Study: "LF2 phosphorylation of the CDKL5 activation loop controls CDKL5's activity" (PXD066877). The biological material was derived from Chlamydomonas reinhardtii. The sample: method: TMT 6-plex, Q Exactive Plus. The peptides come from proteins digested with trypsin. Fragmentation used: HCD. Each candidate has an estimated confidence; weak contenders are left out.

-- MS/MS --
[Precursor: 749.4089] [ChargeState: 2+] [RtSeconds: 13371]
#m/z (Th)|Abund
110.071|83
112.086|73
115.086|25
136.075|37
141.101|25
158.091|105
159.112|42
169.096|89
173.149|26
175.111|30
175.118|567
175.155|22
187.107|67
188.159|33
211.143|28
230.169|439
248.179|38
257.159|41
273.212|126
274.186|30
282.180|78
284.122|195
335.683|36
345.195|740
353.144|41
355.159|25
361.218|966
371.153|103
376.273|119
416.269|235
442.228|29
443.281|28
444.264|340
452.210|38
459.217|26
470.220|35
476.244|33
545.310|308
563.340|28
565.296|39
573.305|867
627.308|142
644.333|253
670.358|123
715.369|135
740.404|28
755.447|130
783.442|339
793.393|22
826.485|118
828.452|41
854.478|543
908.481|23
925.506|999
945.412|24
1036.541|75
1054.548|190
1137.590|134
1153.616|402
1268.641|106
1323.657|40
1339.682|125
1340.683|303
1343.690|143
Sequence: [+229.1629]-DVEPLAPADSVR
Conf.: secure, 99%
Mods: a TMT 6/10/11-plex tag on the N-terminus | Chemical formula: C62[13C]4H109N16[15N]O22 | Mass error: -0.3 ppm | Intensity explained: 86% | Bond coverage: 10 of 11 | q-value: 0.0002 | Protein's organism: Chlamydomonas reinhardtii | Observed mass: 1496.803 Da | Residues the ladder does not order: P7-A8
Annotated peaks: 175.118 [y1], 274.186 [y2], 361.218 [y3], 476.244 [y4], 644.333 [y6], 715.369 [y7], 828.452 [y8], 925.506 [y9], 1054.548 [y10], 1153.616 [y11], 345.195 [b1], 444.264 [b2], 573.305 [b3], 670.358 [b4], 783.442 [b5], 854.478 [b6], 1137.590 [b9], 158.091 [y1-NH3], 257.159 [y2-NH3], 459.217 [y4-NH3], 627.308 [y6-NH3], 908.481 [y9-NH3], 1036.541 [y10-H2O], 416.269 [a2], 545.310 [a3], 755.447 [a5], 826.485 [a6], 740.404 [precursor-H2O^2+], 141.101 [internal AP-CO], 159.112 [internal SV-CO], 169.096 [internal AP], 187.107 [internal SV], 211.143 [internal PL], 282.180 [internal PLA], 284.122 [internal PAD], 355.159 [internal APAD], 371.153 [internal PADS], 470.220 [internal PADSV], 565.296 [internal PLAPAD], 112.086 [R-NH3 immonium], 230.169 [whole tag]